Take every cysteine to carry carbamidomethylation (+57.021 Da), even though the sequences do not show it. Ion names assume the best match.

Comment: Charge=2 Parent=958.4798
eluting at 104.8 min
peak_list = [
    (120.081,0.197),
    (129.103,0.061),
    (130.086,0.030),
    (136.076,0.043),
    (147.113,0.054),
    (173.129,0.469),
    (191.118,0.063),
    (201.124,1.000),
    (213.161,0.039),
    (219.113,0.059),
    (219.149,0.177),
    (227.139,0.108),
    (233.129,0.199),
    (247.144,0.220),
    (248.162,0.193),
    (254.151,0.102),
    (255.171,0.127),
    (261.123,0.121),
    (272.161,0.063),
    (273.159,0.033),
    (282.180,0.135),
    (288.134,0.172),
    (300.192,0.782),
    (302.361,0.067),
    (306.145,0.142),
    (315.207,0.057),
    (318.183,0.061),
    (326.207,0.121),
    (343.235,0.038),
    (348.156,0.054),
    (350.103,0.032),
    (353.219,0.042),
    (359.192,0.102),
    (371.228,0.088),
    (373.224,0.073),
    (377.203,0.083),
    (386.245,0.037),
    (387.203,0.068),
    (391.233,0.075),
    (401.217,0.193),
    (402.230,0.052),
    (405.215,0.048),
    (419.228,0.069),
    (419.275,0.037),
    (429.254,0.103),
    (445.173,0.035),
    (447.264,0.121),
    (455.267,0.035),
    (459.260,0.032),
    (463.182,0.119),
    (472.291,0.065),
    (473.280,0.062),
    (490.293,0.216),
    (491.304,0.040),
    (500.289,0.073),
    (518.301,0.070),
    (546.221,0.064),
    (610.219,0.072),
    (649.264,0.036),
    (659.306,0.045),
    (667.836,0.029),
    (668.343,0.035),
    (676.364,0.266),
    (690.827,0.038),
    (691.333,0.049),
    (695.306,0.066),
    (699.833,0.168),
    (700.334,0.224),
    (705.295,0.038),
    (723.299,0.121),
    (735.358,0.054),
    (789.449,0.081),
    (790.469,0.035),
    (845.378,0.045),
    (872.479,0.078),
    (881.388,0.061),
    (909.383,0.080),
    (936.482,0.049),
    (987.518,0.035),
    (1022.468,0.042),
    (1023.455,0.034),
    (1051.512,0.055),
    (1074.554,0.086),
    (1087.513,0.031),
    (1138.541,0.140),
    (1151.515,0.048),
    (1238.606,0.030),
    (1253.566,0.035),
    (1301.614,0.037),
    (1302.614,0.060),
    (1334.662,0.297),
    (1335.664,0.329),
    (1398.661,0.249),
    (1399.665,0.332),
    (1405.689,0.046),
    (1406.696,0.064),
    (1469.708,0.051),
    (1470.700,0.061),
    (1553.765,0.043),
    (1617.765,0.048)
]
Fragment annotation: 147.113 (y1) | 248.162 (y2) | 377.203 (y3) | 490.293 (y4) | 676.364 (y5) | 789.449 (y6) | 936.482 (y7) | 1051.512 (y8) | 1138.541 (y9) | 1301.614 (y10) | 1398.661 (y11) | 699.833 (y11²⁺) | 1469.708 (y12) | 735.358 (y12²⁺) | 201.124 (b2) | 300.192 (b3) | 447.264 (b4) | 518.301 (b5) | 129.103 (y1-H2O) | 130.086 (y1-NH3) | 359.192 (y3-H2O) | 987.518 (y8-CH4SO) | 1074.554 (y9-CH4SO) | 1334.662 (y11-CH4SO) | 667.836 (y11-CH4SO²⁺) | 690.827 (y11-H2O²⁺) | 691.333 (y11-NH3²⁺) | 282.180 (b3-H2O) | 429.254 (b4-H2O) | 500.289 (b5-H2O) | 173.129 (a2) | 191.118 (int FA-CO) | 213.161 (int LV) | 219.113 (int FA) | 219.149 (int VF-CO) | 233.129 (int PY-CO) | 247.144 (int VF) | 261.123 (int PY) | 318.183 (int VFA) | 348.156 (int PYS) | 350.103 (int SDM(+15.99)) | 463.182 (int PYSD) | 610.219 (int PYSDM(+15.99)) | 723.299 (int PYSDM(+15.99)I) | 120.081 (imm F) | 136.076 (imm Y) | 668.343 (y11-CH4SO²⁺ 13C) | 700.334 (y11²⁺ 13C) | 1335.664 (y11-CH4SO 13C) | 1399.665 (y11 13C) | 1470.700 (y12 13C)
Peptide: SLVFAPYSDM(+15.99)IWLETK, high
Modified residues: oxidation on M10
Calculated monoisotopic mass: 1914.9437 Da
Precursor error: +0.7 ppm
Bonds covered: 14 of 15
Taxon: Saccharomyces cerevisiae
Precursor neutral mass: 1914.945 Da
Residues the ladder does not order: S1-L2

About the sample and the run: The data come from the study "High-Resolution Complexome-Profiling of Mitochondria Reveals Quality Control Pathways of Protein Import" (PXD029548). Sample organism: Saccharomyces cerevisiae. Mitochondria (1 mg) isolated by differential centrifugation, solubilised in 1% digitonin, separated by blue native gradient PAGE, cryo-sliced (300 µm); slices digested and analysed by LC-MS/MS on an Orbitrap Exploris 480. Recorded for this sample: material: isolated mitochondria; extract: digitonin-solubilised protein complexes, blue native gel slice; fraction: gel slice 113. Proteins were digested with trypsin. Spectra were acquired on Orbitrap Exploris 480.